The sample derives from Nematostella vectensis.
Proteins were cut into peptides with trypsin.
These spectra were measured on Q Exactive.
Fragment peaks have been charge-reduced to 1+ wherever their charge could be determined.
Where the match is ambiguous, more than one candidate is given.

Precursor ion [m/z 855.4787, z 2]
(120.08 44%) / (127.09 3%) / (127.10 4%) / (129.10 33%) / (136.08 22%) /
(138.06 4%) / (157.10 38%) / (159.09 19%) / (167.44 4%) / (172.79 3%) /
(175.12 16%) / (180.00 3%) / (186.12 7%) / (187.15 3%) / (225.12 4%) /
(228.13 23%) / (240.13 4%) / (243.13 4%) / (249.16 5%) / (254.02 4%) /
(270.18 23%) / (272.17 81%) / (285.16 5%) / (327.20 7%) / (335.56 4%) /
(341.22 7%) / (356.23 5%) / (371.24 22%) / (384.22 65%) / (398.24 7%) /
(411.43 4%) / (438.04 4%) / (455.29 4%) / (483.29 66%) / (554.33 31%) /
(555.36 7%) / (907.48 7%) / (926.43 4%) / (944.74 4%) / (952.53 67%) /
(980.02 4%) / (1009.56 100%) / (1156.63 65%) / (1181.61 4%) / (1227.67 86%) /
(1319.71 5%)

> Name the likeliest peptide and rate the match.
[+43.0058]-ILNVAFGPGGWALVPR - probable, 90%

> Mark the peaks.
y1 175.12, y2 272.17, y3 371.24, y5 555.36, y9 952.53, y10 1009.56, y11 1156.63, y12 1227.67, b1 157.10, b2 270.18, b3 384.22, b4 483.29, b5 554.33, a1 129.10, a3 356.23, a4 455.29, int(LN) 228.13, int(NVA) 285.16, int(LNV) 327.20, int(LNVA) 398.24, imm(F) 120.08, imm(W) 159.09

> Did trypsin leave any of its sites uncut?
No missed cleavages.

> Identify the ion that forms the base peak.
m/z 1009.56 = y10; the last 10 residues (GPGGWALVPR), charge 1+.